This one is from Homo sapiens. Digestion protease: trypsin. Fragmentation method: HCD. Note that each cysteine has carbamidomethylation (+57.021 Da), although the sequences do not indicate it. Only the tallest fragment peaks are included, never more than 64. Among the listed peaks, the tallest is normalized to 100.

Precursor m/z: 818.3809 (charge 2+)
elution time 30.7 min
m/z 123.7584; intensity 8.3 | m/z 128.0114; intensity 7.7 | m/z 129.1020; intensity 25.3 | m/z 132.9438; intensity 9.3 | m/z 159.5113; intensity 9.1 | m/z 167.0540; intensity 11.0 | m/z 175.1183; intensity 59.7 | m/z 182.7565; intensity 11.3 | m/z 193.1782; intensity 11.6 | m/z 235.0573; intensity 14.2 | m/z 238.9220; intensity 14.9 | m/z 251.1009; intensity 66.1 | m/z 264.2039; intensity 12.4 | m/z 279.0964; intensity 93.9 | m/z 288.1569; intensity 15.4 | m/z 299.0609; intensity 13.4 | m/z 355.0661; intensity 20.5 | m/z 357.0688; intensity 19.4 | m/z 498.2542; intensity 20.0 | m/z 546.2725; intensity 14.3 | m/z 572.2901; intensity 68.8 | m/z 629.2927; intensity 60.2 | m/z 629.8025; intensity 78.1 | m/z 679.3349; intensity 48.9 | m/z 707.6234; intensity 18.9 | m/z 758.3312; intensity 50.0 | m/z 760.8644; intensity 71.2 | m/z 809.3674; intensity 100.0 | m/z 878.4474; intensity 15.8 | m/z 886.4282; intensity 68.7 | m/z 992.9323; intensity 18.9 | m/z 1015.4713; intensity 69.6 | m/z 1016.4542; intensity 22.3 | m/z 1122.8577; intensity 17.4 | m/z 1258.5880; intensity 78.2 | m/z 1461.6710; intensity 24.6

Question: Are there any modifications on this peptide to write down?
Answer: None to report.

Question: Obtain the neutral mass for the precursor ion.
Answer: 1634.747 Da [(m/z − 1.00728) × 2].

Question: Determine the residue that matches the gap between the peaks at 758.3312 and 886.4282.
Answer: That is a gap of 128.0970, so it matches lysine (K) (residue mass 128.0950).

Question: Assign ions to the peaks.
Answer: 175.1183 y1; 251.1009 a2; 279.0964 b2; 498.2542 y3; 572.2901 y8++; 629.2927 y4; 629.8025 y9++; 679.3349 y10++; 758.3312 y5; 760.8644 y11++; 809.3674 p-H2O++; 886.4282 y6; 1015.4713 y7; 1258.5880 y9

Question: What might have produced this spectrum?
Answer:
- DYVDKEKEMWHR 99%

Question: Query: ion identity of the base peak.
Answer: You are looking at p-H2O++ at m/z 809.3674, which corresponds to the whole peptide after loss of water.

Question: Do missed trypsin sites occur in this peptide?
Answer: Uncut after K5 and K7; total 2.